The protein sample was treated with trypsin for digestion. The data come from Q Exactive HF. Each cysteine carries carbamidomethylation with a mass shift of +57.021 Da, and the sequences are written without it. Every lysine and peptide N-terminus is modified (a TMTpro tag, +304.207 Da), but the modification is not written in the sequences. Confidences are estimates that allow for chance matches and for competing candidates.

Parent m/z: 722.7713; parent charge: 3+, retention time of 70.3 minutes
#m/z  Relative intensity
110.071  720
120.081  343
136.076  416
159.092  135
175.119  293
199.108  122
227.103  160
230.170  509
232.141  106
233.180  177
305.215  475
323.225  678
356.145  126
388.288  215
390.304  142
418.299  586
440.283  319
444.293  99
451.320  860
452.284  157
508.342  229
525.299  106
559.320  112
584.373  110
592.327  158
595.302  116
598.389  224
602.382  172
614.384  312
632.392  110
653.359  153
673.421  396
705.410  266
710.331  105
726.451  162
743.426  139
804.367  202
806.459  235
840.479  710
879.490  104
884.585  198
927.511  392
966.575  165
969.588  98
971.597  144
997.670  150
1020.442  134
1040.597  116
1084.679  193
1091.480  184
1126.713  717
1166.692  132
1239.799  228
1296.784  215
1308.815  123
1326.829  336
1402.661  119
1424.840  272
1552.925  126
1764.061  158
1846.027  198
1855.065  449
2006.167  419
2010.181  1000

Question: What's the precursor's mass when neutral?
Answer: By the relation M = (m/z − 1.00728) × 3, M is 2165.292 Da.

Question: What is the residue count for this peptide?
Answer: The peptide is 10 residues long.

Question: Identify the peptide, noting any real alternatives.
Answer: FKIEISPEYK - firm

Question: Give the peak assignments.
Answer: y1 = 451.320 | b4 = 1126.713 | y4 = 840.479 | tag ion = 305.215 | imm(Y) = 136.076 | y5 = 927.511 | imm(F) = 120.081 | b6 = 1326.829 | y2 = 614.384 | b5 = 1239.799 | b2 = 884.585 | b1 = 452.284 | b3 = 997.670 | y3 = 743.426 | b8 = 1552.925 | b6-H2O = 1308.815 | y6 = 1040.597

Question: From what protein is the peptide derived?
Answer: Vascular cell adhesion protein 1 (Vcam1, P29534), residues 25 to 34.

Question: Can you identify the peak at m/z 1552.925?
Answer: The peak at m/z 1552.925 belongs to b8, i.e. the first 8 residues (FKIEISPE), charge 1+.

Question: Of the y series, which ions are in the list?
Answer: y1, y2, y3, y4, y5 and y6.